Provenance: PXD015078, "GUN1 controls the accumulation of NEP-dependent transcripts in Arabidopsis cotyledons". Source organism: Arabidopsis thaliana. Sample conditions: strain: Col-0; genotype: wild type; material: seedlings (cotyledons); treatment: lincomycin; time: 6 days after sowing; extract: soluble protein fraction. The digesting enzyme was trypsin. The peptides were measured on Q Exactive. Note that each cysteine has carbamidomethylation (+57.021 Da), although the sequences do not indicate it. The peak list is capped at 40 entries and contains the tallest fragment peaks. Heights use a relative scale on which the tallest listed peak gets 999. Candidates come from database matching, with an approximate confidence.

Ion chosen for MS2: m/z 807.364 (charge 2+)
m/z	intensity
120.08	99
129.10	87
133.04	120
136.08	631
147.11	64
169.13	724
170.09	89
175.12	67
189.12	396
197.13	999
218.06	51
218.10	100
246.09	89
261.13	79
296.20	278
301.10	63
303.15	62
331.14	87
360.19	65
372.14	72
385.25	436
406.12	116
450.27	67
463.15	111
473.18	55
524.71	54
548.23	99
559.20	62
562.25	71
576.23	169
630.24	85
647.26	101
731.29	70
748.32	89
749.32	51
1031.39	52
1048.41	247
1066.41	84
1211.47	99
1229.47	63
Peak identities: int. PV at 197.13, int. PV-CO at 169.13, Imm-Y at 136.08, y4 at 385.25, y2 at 189.12, int. PVV at 296.20, b10-H2O at 1048.41, b5 at 576.23, Imm-C(cam) at 133.04, b3 at 406.12, b4 at 463.15, b6 at 647.26, a2 at 218.10, a5 at 548.23, b11-H2O at 1211.47, b7 at 748.32, b2 at 246.09, int. CGI at 331.14, b6-NH3 at 630.24, b10 at 1066.41, b7-NH3 at 731.29, int. YPV at 360.19, b11 at 1229.47, b5-NH3 at 559.20, int. CG at 218.06
Top hit: NMCGIATCASYPVVA
Match probability: 99%
Modifications: only the fixed ones | Theoretical neutral mass: 1612.7048 Da | Intensity explained: 84% | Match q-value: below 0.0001 | Precursor neutral mass: 1612.713 Da | Residues whose order the peaks leave open: N1-M2, C8-S10, P12-V13, V14-A15